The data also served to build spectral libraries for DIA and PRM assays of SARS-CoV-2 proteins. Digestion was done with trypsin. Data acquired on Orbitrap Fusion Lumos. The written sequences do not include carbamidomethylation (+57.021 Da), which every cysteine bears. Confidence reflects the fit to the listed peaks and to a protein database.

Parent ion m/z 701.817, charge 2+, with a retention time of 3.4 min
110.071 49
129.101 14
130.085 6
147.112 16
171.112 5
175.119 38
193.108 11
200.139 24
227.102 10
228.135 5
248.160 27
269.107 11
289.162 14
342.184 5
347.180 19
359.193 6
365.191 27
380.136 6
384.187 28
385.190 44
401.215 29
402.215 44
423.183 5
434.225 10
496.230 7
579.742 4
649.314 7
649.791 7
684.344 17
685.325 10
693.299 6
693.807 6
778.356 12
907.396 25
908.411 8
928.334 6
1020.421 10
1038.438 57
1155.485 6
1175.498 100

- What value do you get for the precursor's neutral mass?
  The neutral mass is 1401.619 Da, from (m/z − 1.00728) × 2.

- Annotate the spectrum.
  110.071 [Imm-H] | 129.101 [y1-18] | 130.085 [y1-17] | 147.112 [y1] | 200.139 [a2] | 228.135 [b2] | 248.160 [y2] | 269.107 [internal HM] | 347.180 [b3-18] | 359.193 [y3-18] | 365.191 [b3] | 434.225 [y4] | 496.230 [b4] | 579.742 [y10-17(2+)] | 649.314 [y6] | 693.299 [p-17(2+)] | 778.356 [y7] | 907.396 [y8] | 1020.421 [y9-18] | 1038.438 [y9] | 1155.485 [b10] | 1175.498 [y10]

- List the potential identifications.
  NLHMEENTGETK [confident, 99%]

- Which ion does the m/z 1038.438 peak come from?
  m/z 1038.438 is identified as y9, representing the last 9 residues (MEENTGETK), charge 1+.

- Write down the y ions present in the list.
  y1, y2, y4, y6, y7, y8, y9 and y10.